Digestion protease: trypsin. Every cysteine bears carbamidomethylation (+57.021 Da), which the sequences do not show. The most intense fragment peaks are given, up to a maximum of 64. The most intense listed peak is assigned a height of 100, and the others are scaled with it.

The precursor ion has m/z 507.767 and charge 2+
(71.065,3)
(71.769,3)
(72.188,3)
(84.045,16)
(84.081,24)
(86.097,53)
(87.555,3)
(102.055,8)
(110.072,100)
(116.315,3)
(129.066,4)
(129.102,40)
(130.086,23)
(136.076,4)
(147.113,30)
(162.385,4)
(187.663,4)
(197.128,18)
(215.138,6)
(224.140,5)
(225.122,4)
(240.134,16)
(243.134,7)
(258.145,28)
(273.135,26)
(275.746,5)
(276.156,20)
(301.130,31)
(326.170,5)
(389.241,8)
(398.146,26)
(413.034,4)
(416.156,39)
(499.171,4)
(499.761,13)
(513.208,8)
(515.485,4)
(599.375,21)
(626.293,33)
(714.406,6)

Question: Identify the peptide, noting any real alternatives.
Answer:
1. HYDPIIEK (very strong, 99%)

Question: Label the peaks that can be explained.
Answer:
84.045: imm. E-H2O
84.081: imm. K-NH3
86.097: imm. L/I
102.055: imm. E
110.072: imm. H
129.102: y1-H2O
130.086: y1-NH3
136.076: imm. Y
147.113: y1
215.138: internal IE-CO
225.122: internal IE-H2O
243.134: internal IE
258.145: y2-H2O
273.135: a2
276.156: y2
301.130: b2
326.170: internal DPI
389.241: y3
398.146: b3-H2O
416.156: b3
513.208: b4
599.375: y5
626.293: b5
714.406: y6

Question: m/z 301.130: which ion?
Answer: The peak at m/z 301.130 is assigned to b2, which represents the first 2 residues (HY), charge 1+.

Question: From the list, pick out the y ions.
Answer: y1, y2, y3, y5 and y6.

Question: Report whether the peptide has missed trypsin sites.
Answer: Missed sites: 0.

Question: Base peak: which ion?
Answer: m/z 110.072 is identified as imm. H, representing the immonium ion of histidine.